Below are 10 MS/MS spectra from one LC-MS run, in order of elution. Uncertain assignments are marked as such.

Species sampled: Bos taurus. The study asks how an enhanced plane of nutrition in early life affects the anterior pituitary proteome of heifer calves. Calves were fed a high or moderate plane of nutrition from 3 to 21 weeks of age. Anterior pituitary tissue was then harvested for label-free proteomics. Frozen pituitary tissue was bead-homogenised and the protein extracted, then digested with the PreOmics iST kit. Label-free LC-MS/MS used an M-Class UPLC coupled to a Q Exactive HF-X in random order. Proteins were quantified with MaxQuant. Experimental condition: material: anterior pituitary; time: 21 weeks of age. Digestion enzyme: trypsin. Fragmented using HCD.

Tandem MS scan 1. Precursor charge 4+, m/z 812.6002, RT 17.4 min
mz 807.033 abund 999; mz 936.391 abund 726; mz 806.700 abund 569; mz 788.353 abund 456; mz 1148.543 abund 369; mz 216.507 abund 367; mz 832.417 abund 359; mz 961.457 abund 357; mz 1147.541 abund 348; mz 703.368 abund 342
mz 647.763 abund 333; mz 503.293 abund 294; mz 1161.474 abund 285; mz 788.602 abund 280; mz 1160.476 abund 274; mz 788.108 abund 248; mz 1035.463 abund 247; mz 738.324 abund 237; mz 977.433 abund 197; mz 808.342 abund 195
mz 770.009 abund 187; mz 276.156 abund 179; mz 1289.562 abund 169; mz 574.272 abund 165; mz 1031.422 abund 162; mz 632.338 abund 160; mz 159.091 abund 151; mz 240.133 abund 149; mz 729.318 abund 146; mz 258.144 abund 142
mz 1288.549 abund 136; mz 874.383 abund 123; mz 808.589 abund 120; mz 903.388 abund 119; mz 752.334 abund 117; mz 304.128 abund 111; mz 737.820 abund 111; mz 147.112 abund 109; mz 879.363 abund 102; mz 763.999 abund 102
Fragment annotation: y1 147.112, y2 276.156, y5 2+ 304.128, y8 879.363, y9 936.391, y10 1035.463, y18 2+ 977.433, b11 2+ 647.763, b19 3+ 738.324, y2-H2O 258.144, p-H3PO4 4+ 788.108, p-NH3 4+ 808.342, p-H3PO4 4+ isotope 788.353, p-H3PO4 4+ 2nd isotope 788.602, p-NH3 4+ isotope 808.589
Peptide: S(ph)RPDRSSQEGNPPLEEESHVGTGNSDEEK - 55%; SRPDRSS(ph)QEGNPPLEEESHVGTGNSDEEK - 15%; SRPDRS(ph)SQEGNPPLEEESHVGTGNSDEEK - 15%
Protein: Secretogranin-1 (CHGB, P23389)

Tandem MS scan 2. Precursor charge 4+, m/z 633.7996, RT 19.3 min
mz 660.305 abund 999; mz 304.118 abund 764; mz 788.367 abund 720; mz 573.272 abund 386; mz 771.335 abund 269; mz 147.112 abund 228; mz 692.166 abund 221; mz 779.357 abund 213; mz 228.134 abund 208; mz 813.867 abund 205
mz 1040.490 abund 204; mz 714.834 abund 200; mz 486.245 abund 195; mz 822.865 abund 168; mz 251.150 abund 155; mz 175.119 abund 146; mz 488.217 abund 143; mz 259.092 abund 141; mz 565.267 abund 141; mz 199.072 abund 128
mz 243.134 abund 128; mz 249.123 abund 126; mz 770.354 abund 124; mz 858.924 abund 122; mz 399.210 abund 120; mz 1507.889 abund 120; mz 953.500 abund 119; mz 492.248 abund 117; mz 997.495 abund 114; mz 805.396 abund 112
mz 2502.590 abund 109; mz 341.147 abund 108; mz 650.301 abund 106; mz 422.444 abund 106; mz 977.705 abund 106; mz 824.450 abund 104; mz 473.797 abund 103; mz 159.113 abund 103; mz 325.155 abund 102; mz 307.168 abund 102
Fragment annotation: y1 175.119, y3 399.210, y4 486.245, y5 573.272, y6 660.305, y7 788.367, b10 2+ 565.267, b13 2+ 714.834, b14 2+ 779.357, b15 2+ 822.865, y7-H2O 770.354, y7-NH3 771.335, b15-H2O 2+ 813.867, int(VQ) 228.134, int(LE) 243.134, int(EE) 259.092
Peptide: DGLREGTREDGLEESVQSSSHSR with an M+1 precursor - 90%
Calculated monoisotopic mass: 2530.1644 Da; Protein: Dickkopf like acrosomal protein 1 (DKKL1, A0A3Q1MP85); Order not fixed by the main ion series: D1-D10, G11-E13, H21-S22

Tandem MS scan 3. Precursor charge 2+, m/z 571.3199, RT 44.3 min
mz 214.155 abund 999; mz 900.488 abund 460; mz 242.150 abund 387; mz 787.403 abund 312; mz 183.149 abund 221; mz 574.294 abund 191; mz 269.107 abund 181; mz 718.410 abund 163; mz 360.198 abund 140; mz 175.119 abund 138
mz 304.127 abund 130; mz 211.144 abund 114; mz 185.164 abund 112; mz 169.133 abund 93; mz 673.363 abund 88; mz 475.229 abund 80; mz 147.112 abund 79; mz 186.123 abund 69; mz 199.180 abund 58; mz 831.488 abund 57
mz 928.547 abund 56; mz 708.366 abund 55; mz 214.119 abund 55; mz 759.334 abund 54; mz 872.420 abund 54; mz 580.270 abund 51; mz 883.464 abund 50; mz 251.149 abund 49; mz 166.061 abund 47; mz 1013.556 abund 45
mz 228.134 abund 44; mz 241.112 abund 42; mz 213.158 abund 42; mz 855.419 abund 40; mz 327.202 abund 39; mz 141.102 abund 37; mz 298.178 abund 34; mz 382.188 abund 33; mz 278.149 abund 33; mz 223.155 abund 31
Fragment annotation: y1 175.119, y3 360.198, y4 475.229, y5 574.294, y6 673.363, y7 787.403, y8 900.488, b2 242.150, y8-NH3 883.464, a2 214.155, int(NV-CO) 186.123, int(NV) 214.119, int(LN) 228.134, int(LNV) 327.202
Peptide: (cam)-ALLNVVDNAR - 65%

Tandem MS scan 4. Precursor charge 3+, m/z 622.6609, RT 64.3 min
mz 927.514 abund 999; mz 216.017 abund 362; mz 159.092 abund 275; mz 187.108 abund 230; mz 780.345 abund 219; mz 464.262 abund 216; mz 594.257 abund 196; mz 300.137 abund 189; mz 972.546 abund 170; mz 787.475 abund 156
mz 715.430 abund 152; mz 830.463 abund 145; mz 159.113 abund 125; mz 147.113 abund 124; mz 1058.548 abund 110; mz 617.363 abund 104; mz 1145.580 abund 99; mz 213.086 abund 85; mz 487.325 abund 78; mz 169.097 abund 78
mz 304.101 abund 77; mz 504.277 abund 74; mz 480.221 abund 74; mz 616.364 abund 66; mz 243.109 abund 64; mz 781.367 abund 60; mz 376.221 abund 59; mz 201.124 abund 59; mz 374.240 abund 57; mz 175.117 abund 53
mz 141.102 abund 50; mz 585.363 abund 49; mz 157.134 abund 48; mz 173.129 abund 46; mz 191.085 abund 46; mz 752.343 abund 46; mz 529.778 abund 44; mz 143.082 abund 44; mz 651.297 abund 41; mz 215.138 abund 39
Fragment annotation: y1 147.113, y4 376.221, y5 504.277, y6 617.363, y8 787.475, y10 972.546, b4 480.221, b5 594.257, b6 780.345, y2-NH3 201.124, int(GQG) 243.109, immonium W 159.092
Peptide: HQDVNWLGQGLIQSAAK with an M+1 precursor - 99%
Calculated monoisotopic mass: 1863.9591 Da; Protein: Dystonin (DST, A0AAA9SCC2); Order not fixed by the main ion series: H1-V4, G8-Q9, G10-L11, S14-A16

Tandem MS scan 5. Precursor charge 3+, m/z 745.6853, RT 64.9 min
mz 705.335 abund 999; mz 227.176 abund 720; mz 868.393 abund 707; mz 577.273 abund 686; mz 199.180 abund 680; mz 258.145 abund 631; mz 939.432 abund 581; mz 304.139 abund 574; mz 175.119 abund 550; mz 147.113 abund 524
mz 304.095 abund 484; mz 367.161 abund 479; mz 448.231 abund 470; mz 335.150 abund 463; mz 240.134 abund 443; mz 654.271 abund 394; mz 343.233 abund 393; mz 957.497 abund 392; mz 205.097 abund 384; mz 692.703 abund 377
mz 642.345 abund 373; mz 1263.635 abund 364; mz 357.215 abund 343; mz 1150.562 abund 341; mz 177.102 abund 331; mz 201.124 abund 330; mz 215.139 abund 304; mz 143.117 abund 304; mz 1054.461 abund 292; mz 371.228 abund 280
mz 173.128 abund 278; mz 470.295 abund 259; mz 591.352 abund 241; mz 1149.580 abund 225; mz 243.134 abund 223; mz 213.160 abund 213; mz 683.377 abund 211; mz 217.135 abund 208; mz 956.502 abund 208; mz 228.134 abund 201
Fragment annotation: y1 175.119, y2 335.150, y3 448.231, y4 577.273, y5 705.335, y6 868.393, y7 939.432, y8 1054.461, b2 201.124, b3 258.145, b4 371.228, b5 470.295, b7 642.345, b3-H2O 240.134, a2 173.128, a4 343.233, int(LV) 213.160, int(EL-CO) 215.139, int(EL) 243.134, int(SGLV) 357.215, int(DPGP) 367.161
Peptide: LSGLVGDPGPDATDAYQELC(cam)R with an M+1 precursor - 99%
Calculated monoisotopic mass: 2233.0321 Da; Protein: Protein tyrosine phosphatase receptor type N2 (PTPRN2, F1MDF8); Order not fixed by the main ion series: L1-S2, G6-D7, P8-T13

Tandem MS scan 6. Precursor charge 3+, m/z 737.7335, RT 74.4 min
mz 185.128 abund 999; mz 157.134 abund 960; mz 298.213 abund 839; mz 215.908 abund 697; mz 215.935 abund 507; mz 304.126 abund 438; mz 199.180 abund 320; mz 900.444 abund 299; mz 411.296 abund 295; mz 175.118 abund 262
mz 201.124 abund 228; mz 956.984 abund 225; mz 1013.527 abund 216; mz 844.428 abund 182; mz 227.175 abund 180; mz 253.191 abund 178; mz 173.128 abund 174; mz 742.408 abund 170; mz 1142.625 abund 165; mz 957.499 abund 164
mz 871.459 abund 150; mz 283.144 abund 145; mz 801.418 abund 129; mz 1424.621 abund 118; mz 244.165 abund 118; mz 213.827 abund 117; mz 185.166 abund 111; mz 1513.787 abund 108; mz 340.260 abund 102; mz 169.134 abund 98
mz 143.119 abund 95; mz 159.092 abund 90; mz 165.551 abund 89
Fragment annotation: y1 175.118, y7 871.459, y15 2+ 900.444, y16 2+ 956.984, y17 2+ 1013.527, b2 185.128, b3 298.213, b4 411.296, a2 157.134, int(VT-CO) 173.128, int(IL-CO) 199.180, int(VT) 201.124, int(IL) 227.175, int(ILL) 340.260
Peptide: AILLLQTAEDRDAYYVTVR with an M+1 precursor - 90%
Calculated monoisotopic mass: 2209.1743 Da; Protein: Superkiller complex protein 3 (SKIC3, A0A3Q1M8Y4); Order not fixed by the main ion series: A1-I2, L5-D12, A13-V18

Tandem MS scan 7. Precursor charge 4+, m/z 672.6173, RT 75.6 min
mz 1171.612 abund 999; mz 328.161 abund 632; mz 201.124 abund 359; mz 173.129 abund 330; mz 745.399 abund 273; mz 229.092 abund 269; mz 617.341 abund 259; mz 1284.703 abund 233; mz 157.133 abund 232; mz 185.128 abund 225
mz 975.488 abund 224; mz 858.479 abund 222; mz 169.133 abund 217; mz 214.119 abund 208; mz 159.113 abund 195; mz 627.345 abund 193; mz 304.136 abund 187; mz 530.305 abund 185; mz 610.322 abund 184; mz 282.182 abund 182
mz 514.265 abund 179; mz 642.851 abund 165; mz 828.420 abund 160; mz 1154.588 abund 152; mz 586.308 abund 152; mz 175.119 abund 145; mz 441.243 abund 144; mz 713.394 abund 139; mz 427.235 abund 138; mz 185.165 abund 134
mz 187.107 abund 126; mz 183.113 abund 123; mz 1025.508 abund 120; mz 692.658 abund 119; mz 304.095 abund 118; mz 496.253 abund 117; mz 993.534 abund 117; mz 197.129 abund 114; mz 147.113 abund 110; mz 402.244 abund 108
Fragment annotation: y1 175.119, y3 402.244, y5 530.305, y6 617.341, y7 745.399, y8 858.479, b2 185.128, b10 993.534, a2 157.133
Peptide: IAVSKPN(deam)GPQPQADLQALLQSGAQVR - 85%
Calculated monoisotopic mass: 2686.4402 Da; Precursor mass error: -0.0 ppm; Protein: 5'-3' exonuclease PLD3 (PLD3, Q2KJJ8); Order not fixed by the main ion series: I1-A2, V3-Q10, P11-L18, G22-A23, Q24-V25

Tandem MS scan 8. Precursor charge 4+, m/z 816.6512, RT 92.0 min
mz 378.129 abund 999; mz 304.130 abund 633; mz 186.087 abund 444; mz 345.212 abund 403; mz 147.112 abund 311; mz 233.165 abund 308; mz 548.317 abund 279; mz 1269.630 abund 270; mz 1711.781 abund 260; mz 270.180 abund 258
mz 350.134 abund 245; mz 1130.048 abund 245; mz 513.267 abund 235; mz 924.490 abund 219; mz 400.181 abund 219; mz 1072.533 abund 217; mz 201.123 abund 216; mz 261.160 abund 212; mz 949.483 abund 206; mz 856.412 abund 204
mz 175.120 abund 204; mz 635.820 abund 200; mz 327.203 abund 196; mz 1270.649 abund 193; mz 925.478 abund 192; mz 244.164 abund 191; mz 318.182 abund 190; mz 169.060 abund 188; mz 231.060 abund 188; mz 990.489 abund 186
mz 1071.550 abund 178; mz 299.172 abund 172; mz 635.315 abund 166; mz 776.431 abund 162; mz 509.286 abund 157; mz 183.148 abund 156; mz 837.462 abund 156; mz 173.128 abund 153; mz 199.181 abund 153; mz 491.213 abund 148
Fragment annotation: y1 147.112, y10 1269.630, y10 2+ 635.315, y14 1711.781, y14 2+ 856.412, y19 2+ 1130.048, b2 231.060, b3 378.129, b4 491.213, y18-H2O 2+ 1072.533, a3 350.134, int(LGQ) 299.172, int(FLG) 318.182, int(GQVD) 400.181, int(PLSHL) 548.317, y10 2+ isotope 635.820
Peptide: DDFLGQVDIPLSHLPTEDPTMERPYTFK with an M+2 precursor - 90%
Calculated monoisotopic mass: 3260.5700 Da; Protein: HECT-type E3 ubiquitin transferase (NEDD4L, A0A3Q1M231); Order not fixed by the main ion series: G5-I9, P10-L14, P15-D18, P19-F27

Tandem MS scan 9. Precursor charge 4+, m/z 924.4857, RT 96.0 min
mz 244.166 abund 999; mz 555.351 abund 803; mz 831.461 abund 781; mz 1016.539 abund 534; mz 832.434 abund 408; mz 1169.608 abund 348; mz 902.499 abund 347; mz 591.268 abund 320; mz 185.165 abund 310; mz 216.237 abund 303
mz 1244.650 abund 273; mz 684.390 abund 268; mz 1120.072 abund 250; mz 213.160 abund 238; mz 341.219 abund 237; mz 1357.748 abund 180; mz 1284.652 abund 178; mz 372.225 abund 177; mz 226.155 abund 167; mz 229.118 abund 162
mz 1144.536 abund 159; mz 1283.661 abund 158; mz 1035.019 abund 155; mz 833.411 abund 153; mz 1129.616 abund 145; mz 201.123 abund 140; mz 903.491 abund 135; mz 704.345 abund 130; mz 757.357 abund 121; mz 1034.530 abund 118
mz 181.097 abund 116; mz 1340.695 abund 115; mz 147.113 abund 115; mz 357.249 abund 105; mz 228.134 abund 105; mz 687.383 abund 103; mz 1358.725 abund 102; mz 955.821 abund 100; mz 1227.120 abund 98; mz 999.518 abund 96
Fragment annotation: y1 147.113, y2 244.166, y3 357.249, y5 555.351, y6 684.390, y7 831.461, y8 902.499, y9 1016.539, y10 1129.616, y11 1244.650, y12 1357.748, b2 213.160, b3 341.219, b6 687.383, b20 2+ 1034.530, b23 2+ 1120.072, b24 2+ 1169.608, b26 2+ 1283.661, y2-H2O 226.155, y9-NH3 999.518, y12-NH3 1340.695, b8-H2O 903.491, a2 185.165, int(ID-CO) 201.123, int(VQ) 228.134, int(ID) 229.118
Peptide: LVQFQAPHLAGPHLGLESGN(deam)GGGVIDLNAFEPTLPK - 90%
Calculated monoisotopic mass: 3693.9155 Da; Precursor mass error: -0.5 ppm; Order not fixed by the main ion series: L1-V2, F4-A6, P7-N20, P32-T33

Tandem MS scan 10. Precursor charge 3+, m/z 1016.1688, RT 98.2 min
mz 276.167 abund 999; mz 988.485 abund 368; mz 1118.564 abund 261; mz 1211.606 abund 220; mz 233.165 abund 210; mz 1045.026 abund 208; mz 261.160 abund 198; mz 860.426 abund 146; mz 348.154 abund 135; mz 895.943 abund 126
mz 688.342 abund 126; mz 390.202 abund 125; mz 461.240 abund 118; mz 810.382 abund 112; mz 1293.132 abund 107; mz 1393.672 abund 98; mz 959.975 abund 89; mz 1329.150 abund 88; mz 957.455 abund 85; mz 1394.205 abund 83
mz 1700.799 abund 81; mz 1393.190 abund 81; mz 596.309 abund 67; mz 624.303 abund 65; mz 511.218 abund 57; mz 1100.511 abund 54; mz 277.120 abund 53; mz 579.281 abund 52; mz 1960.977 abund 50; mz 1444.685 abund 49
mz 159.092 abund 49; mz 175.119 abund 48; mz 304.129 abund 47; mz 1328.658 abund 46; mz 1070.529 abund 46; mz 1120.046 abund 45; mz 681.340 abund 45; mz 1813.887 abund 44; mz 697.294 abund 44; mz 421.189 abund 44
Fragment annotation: y1 175.119, y2 276.167, y11 2+ 688.342, y15 2+ 860.426, y16 2+ 895.943, y17 2+ 959.975, y18 2+ 988.485, y19 2+ 1045.026, y20 2+ 1118.564, y21 2+ 1211.606, y22 2+ 1293.132, y23 2+ 1328.658, b2 261.160, b3 390.202, b4 461.240, b5 624.303, b6 810.382, b7 957.455, b8 1070.529, a2 233.165, a5 596.309, int(FE) 277.120, int(FEA) 348.154, int(AYW) 421.189, int(FEAY) 511.218, immonium W 159.092, y23 2+ isotope 1329.150
Peptide: IFEAYWFLGQAGSSIPSTWPRPYDTR with an M+1 precursor - 99%
Calculated monoisotopic mass: 3044.4821 Da; Protein: 5'-3' exonuclease PLD3 (PLD3, Q2KJJ8); Order not fixed by the main ion series: I1-F2, G12-I15, P16-D24